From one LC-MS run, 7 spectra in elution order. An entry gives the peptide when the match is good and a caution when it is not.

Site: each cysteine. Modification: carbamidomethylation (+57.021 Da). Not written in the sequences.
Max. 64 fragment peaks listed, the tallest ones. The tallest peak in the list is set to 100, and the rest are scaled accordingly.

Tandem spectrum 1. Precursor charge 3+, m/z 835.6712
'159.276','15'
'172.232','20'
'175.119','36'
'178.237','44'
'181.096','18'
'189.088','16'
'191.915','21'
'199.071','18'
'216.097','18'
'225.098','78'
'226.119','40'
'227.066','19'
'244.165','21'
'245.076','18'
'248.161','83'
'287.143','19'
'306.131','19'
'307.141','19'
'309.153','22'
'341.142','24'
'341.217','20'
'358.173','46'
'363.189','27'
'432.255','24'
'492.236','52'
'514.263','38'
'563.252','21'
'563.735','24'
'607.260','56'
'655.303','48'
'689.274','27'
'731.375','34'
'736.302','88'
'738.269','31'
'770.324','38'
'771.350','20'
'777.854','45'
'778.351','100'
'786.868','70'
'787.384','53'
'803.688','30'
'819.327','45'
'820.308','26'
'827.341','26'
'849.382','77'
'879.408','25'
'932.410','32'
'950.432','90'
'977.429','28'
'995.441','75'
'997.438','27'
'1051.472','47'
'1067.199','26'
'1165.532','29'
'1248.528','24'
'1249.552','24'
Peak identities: y5 492.236; y6 655.303; y7 770.324; y9 995.441; b2 225.098; b8 819.327; y9-H2O 977.429; b11-H3PO4^2+ 563.735
Call: HSGFSTSDHS(ph)TANTPQDYSGNSK (prob. 0.40) or HSGFSTSDHSTANT(ph)PQDYSGNSK (prob. 0.35) or HSGFSTSDHST(ph)ANTPQDYSGNSK (prob. 0.15) or another sequence or form (prob. 0.10)

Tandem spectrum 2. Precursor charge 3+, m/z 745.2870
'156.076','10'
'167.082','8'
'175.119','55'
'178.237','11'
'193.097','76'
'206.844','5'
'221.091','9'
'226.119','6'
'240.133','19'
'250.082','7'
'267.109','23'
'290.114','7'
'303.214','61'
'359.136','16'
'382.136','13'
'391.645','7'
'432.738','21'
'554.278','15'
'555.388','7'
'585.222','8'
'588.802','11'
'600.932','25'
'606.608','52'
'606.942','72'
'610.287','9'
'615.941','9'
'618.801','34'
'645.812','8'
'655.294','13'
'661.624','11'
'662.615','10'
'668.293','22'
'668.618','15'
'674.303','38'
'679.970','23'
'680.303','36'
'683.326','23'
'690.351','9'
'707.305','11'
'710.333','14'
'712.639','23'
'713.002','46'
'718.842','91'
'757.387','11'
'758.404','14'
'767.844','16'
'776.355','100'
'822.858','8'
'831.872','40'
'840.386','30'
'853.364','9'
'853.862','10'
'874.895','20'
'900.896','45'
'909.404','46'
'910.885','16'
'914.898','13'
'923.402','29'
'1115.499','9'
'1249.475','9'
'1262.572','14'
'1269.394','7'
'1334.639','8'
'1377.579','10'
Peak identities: y1 175.119; y2 303.214; y6^2+ 432.738; y8^2+ 554.278; y9^2+ 618.801; y10^2+ 683.326; y11^2+ 718.842; y12^2+ 776.355; y13^2+ 840.386; b2 221.091; y5-H2O 690.351; y9-NH3^2+ 610.287; y11-NH3^2+ 710.333; y12-NH3^2+ 767.844; y13-NH3^2+ 831.872; y14-H3PO4^2+ 874.895; b3-H3PO4 290.114; a2 193.097
Call: GYS(ph)S(ph)QDAEEQDREFEKR (prob. 0.98)

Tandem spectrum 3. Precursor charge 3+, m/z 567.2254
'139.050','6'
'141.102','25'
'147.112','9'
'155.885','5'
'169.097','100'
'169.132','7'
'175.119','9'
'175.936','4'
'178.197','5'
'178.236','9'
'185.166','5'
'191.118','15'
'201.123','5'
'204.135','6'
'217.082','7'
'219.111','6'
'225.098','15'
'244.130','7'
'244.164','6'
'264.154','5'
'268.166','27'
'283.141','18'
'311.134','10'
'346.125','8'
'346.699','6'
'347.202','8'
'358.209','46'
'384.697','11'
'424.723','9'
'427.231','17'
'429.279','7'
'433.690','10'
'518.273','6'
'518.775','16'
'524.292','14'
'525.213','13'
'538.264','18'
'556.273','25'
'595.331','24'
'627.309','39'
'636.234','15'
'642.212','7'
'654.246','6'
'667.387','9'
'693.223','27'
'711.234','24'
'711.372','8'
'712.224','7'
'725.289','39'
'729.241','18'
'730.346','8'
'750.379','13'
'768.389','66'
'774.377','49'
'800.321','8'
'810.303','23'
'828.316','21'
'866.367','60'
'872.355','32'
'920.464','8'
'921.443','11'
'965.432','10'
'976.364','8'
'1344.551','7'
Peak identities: y1 147.112; y2 204.135; y4 358.209; y5 525.213; y6 654.246; y7 725.289; y8 872.355; b2 244.130; b6 642.212; b7 729.241; b8 828.316; y5-H3PO4 427.231; y6-H3PO4 556.273; y6-H2O 636.234; y7-H3PO4 627.309; y8-H3PO4 774.377; b7-H2O 711.234; b7-NH3 712.224; b8-H3PO4 730.346; b8-H2O 810.303; a8 800.321
Call: KDS(ph)GSSSVFAES(ph)PGGK (prob. 0.45) or KDSGS(ph)SSVFAES(ph)PGGK (prob. 0.40) or KDSGSS(ph)SVFAES(ph)PGGK (prob. 0.10)

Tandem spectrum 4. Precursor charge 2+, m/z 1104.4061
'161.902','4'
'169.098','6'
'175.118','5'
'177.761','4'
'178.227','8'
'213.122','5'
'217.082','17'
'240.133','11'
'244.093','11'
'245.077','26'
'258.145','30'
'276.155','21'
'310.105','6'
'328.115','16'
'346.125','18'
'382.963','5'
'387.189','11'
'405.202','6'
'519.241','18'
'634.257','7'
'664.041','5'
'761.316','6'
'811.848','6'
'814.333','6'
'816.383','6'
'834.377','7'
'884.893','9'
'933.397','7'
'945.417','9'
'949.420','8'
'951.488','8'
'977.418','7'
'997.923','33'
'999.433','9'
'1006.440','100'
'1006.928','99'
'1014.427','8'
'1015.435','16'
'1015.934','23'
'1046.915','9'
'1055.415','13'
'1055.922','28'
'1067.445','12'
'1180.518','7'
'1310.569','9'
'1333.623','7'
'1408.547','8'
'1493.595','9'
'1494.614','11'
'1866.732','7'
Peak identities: y2 276.155; y3 405.202; y4 519.241; b2 245.077; b3 346.125; y2-H2O 258.145; y3-H2O 387.189; y8-H3PO4 945.417; b3-H2O 328.115; b9-H3PO4 1067.445; b10-H3PO4 1180.518; a2 217.082; p-H3PO4^2+ 1055.415; p-H3PO4^2+ M+1 1055.922
Call: DETFGEYRS(ph)LES(ph)DNEEK (prob. 0.95)

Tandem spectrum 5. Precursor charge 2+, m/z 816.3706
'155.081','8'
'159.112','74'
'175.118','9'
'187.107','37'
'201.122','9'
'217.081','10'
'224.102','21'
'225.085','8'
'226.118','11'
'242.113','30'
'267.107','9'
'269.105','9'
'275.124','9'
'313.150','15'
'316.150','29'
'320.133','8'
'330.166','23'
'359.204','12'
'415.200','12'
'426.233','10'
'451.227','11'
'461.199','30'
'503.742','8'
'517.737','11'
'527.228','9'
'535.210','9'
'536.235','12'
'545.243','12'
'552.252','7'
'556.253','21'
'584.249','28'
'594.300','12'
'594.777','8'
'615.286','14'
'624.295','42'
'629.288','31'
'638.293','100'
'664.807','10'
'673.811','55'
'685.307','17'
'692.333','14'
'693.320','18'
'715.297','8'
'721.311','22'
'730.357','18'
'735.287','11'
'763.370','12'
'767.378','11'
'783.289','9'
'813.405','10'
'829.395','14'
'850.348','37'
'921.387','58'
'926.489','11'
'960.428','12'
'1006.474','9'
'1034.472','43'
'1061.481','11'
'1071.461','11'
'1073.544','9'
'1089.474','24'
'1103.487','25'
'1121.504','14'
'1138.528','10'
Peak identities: y1 175.118; y3 359.204; y6 783.289; b2 217.081; b3 330.166; b4 461.199; y6-H3PO4 685.307; y7-H3PO4 813.405; y8-H3PO4 926.489; y9-H3PO4 1073.544; p-H3PO4^2+ 767.378
Call: TDLMFLKPCS(ph)PSR (prob. 0.85) or another sequence or form (prob. 0.15)

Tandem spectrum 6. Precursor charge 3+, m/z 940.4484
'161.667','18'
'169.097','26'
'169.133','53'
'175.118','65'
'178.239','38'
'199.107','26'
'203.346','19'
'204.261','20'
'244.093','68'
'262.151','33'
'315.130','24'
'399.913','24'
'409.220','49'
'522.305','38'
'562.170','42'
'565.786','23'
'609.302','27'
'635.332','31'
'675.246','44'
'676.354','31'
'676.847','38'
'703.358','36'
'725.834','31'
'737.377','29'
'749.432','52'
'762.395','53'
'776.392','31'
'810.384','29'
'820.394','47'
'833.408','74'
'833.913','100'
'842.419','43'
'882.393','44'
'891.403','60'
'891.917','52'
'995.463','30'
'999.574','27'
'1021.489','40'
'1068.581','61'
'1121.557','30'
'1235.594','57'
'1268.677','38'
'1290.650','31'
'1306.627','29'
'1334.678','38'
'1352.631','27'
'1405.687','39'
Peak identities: y1 175.118; y6 762.395; y8 1021.489; y10 1235.594; y11 1334.678; y12 1405.687; y12^2+ 703.358; b5 562.170; b6 675.246; y10-H2O^2+ 609.302; b18-NH3^2+ 891.403
Call: GHS(ph)AEIPVGQSGTLAVDVQMQNMTLR (prob. 0.90)

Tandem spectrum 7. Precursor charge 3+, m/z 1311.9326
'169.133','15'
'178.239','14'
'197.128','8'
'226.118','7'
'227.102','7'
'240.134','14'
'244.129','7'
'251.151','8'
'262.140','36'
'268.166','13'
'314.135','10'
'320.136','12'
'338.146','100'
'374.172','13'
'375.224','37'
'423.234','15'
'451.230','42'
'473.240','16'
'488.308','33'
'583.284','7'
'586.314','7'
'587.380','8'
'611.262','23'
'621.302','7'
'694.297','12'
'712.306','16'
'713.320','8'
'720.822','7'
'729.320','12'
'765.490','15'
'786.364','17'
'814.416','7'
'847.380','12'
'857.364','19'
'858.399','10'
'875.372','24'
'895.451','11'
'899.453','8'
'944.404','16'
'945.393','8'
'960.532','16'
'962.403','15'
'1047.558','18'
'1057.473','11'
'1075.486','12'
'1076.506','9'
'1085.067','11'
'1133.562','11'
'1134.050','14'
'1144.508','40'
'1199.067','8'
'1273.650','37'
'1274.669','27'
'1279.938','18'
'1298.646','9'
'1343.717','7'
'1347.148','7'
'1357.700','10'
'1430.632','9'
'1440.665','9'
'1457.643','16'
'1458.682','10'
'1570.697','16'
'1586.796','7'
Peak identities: y2 262.140; y3 375.224; y4 488.308; y5 587.380; y8 960.532; y12 1440.665; b3 338.146; b4 451.230; b4^2+ 226.118; b5 611.262; b6 712.306; b7 875.372; b8 962.403; b9 1075.486; y2-H2O 244.129; y19-NH3^2+ 1076.506; b3-H2O 320.136; b6-H2O 694.297; b7-H2O 857.364; b9-H2O 1057.473; b10-H3PO4 1144.508; b13-H3PO4 1457.643; b13-H3PO4^2+ 729.320; a4 423.234; a7 847.380; internal PV-CO 169.133; internal PV 197.128; internal PE 227.102; internal HI 251.151; internal PVA 268.166; internal PSE 314.135; internal PFE 374.172; internal PFEV 473.240
Call: AEHICTYSLS(ph)PSELPVASVEKDS(ph)PESPFEVIIDK (prob. 0.80) or AEHICTYSLSPS(ph)ELPVASVEKDS(ph)PESPFEVIIDK (prob. 0.15)

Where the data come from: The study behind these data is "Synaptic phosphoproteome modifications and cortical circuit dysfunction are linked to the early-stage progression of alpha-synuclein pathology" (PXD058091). organism=Mus musculus. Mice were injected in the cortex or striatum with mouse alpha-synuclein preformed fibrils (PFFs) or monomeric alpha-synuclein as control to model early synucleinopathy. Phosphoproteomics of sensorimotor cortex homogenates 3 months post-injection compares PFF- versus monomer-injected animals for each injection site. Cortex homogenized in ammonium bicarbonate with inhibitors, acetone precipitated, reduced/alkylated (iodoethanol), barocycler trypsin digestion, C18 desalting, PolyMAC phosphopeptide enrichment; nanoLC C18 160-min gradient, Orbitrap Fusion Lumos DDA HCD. Recorded for this sample: strain: C57; material: sensorimotor cortex homogenate; treatment: alpha-synuclein preformed fibrils; time: 3 months post-injection; extract: phosphopeptide enrichment (PolyMAC). Cleaved with trypsin. Peptides were fragmented with HCD and the spectra were recorded on Orbitrap Fusion Lumos.